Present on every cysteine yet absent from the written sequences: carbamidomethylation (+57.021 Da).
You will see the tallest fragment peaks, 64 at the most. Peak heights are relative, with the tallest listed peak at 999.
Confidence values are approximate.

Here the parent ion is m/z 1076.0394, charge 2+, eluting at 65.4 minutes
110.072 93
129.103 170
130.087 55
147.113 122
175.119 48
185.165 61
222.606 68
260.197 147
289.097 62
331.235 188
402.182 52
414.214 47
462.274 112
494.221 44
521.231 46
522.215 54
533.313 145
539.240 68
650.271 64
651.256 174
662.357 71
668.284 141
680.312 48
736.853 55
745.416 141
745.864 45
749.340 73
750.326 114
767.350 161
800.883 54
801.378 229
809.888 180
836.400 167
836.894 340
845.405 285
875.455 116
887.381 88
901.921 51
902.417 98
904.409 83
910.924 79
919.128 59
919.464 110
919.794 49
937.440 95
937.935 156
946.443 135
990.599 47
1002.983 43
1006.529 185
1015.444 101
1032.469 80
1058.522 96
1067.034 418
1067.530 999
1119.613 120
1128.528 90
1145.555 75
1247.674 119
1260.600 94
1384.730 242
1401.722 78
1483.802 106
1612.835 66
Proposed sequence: QCLHEVHQISSGLEAMALK, very high, 99%
Mods: only the fixed ones | Molecular formula: C91H151N27O29S2 | Error: +1.4 ppm | Share of listed intensity explained: 88% | Cleavages seen: 14 of 18 | Residues the ladder does not order: Q1-C2, S10-L13
Labelled peaks: 110.072 [imm. H] | 129.103 [y1-H2O] | 130.087 [y1-NH3] | 147.113 [y1] | 260.197 [y2] | 289.097 [b2] | 331.235 [y3] | 402.182 [b3] | 462.274 [y4] | 521.231 [b4-H2O] | 522.215 [b4-NH3] | 533.313 [y5] | 539.240 [b4] | 650.271 [b5-H2O] | 651.256 [b5-NH3] | 662.357 [y6] | 668.284 [b5] | 680.312 [b12-NH3^2] | 736.853 [b13-NH3^2] | 749.340 [b6-H2O] | 750.326 [b6-NH3] | 767.350 [b6] | 800.883 [b14-H2O^2] | 801.378 [b14-NH3^2] | 809.888 [b14^2] | 836.400 [b15-H2O^2] | 836.894 [b15-NH3^2] | 845.405 [b15^2] | 875.455 [y16^2] | 887.381 [b7-NH3] | 901.921 [b16-H2O^2] | 902.417 [b16-NH3^2] | 904.409 [b7] | 910.924 [b16^2] | 937.440 [b17-H2O^2] | 937.935 [b17-NH3^2] | 946.443 [b17^2] | 1002.983 [b18^2] | 1006.529 [y10] | 1015.444 [b8-NH3] | 1032.469 [b8] | 1067.034 [prec-H2O^2] | 1067.530 [prec-NH3^2] | 1119.613 [y11] | 1128.528 [b9-NH3] | 1145.555 [b9] | 1247.674 [y12] | 1384.730 [y13] | 1483.802 [y14] | 1612.835 [y15]

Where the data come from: The sample under study is from Homo sapiens. Conditions of this sample: material: bladder tissue; method: LC-MS/MS, Q Exactive HF. The enzyme used for digestion was trypsin. The peptide ions were fragmented by HCD.